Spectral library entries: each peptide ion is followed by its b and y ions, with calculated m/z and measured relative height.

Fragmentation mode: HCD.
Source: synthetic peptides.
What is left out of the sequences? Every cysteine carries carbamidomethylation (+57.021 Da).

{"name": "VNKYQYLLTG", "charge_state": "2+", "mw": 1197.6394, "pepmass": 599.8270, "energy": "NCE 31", "mz": [1099.578,1022.567,985.535,909.483,796.399,633.336,566.318,562.311,550.293,505.277,455.245,398.703,342.214,290.171,214.119,177.087], "i": [3,16,4,34,23,15,3,8,3,7,4,8,9,15,11,100], "annotation": ["y9","b8","y8","b7","b6","b5","y5","b9(2+)","y9(2+)","b4","b7(2+)","b6(2+)","b3","y3","b2","y2"]}

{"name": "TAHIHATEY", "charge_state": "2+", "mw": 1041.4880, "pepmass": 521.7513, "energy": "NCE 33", "mz": [941.448,870.410,861.421,733.352,732.379,631.331,620.267,560.294,471.227,435.709,431.214,423.235,412.171,366.693,316.169,311.124,310.151,280.651,182.081,173.092], "i": [4,17,24,18,25,47,24,64,5,21,41,51,5,46,40,7,89,56,100,32], "annotation": ["y8","y7","b8","y6","b7","b6","y5","b5","y8(2+)","y7(2+)","b8(2+)","b4","y3","b7(2+)","b6(2+)","y2","b3","b5(2+)","y1","b2"]}

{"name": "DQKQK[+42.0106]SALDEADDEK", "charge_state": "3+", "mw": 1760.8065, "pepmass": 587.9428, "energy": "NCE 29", "mz": [1092.469,1005.437,941.505,934.400,828.421,821.316,759.868,757.384,706.289,670.352,577.246,528.770,506.209,500.246,471.256,467.704,414.714,411.162,391.182,379.196,372.188,335.680,276.155,244.093,147.113], "i": [10,17,2,43,22,100,19,7,40,9,34,4,15,6,4,6,12,1,12,12,2,7,23,15,8], "annotation": ["y10","y9","b8","y8","b7","y7","y13(2+)","b6","y6","b5","y5","b9(2+)","y4","b4","b8(2+)","y8(2+)","b7(2+)","y7(2+)","y3","b6(2+)","b3","b5(2+)","y2","b2","y1"]}

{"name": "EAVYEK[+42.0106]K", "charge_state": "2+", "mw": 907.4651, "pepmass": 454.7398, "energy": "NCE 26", "mz": [779.430,708.393,609.324,463.219,446.261,354.700,317.218,305.166,300.155,201.087,147.113], "i": [4,25,100,8,32,14,27,17,5,18,5], "annotation": ["y6","y5","y4","b4","y3","y5(2+)","y2","y4(2+)","b3","b2","y1"]}